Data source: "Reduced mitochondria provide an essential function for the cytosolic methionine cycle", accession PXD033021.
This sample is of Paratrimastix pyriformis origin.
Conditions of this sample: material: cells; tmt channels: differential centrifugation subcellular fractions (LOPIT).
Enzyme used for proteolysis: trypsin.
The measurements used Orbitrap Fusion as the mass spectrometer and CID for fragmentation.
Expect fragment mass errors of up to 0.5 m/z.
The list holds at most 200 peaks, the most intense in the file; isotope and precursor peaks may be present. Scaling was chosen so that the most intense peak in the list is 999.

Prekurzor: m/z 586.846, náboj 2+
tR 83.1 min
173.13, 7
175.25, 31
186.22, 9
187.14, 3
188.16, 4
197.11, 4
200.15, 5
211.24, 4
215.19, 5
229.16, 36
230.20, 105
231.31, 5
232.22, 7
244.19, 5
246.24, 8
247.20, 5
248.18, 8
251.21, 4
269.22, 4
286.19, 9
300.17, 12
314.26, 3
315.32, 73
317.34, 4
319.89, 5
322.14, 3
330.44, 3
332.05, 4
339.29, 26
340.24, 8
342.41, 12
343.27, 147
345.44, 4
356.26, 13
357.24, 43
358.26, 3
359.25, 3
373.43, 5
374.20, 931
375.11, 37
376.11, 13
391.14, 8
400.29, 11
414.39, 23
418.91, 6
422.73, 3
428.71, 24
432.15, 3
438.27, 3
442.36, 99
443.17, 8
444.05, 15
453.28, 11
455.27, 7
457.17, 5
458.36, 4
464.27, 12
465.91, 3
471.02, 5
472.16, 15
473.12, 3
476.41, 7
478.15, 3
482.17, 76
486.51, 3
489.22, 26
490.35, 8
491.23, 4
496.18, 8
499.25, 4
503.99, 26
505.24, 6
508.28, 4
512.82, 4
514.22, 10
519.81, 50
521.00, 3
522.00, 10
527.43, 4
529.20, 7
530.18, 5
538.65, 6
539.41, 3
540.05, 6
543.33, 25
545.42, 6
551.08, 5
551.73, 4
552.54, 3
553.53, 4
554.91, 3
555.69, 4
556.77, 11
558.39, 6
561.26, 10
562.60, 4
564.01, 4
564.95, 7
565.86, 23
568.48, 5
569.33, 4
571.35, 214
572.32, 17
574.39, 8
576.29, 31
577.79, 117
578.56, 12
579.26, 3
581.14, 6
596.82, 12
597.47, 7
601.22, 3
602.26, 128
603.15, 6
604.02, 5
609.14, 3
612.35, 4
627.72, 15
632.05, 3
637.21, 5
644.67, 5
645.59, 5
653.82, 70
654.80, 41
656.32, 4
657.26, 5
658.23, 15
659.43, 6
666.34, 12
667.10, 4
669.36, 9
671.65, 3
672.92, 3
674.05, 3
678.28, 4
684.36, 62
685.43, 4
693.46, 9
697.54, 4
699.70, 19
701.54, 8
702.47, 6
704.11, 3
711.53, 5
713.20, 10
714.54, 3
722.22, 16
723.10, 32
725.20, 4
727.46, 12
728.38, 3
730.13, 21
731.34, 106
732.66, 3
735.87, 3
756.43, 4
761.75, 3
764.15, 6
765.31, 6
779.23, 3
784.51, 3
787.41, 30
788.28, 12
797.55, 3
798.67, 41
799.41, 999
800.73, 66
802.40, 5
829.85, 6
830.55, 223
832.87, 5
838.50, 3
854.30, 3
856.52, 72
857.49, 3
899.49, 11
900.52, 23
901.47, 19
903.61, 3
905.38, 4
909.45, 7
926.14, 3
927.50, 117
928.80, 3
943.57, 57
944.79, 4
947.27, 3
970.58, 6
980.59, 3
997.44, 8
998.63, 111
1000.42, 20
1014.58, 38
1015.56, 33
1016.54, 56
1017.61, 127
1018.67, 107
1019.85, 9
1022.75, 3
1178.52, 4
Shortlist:
#1 [TMT6plex]-LVEIDGAAR (99%)
Modifications: a TMT 6/10/11-plex tag on the N-terminus
Monoisotopic mass: 1171.6764 Da
Backbone bonds with an ion: 8 of 8
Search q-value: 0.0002
Protein: Nicotinate phosphoribosyltransferase (PAPYR_260, A0ABQ8UV92)
Taxon: Paratrimastix pyriformis
Measured neutral mass: 1171.677 Da
Order not shown by the fragments: none
Peaks accounted for: 799.41: b5, 374.20: y4, 830.55: y8, 571.35: b3, 343.27: b1, 602.26: y6, 927.50: b7, 577.79: p-H2O²⁺, 998.63: b8, 731.34: y7, 442.36: b2, 315.32: a1, 856.52: b6, 684.36: b4, 375.11: y4+i, 229.16: y2-NH3, 175.25: y1, 489.22: y5, 543.33: a3, 414.39: a2, 572.32: b3+i, 490.35: y5+i, 443.17: b2+i, 603.15: y6+i, 685.43: b4+i, 857.49: b6+i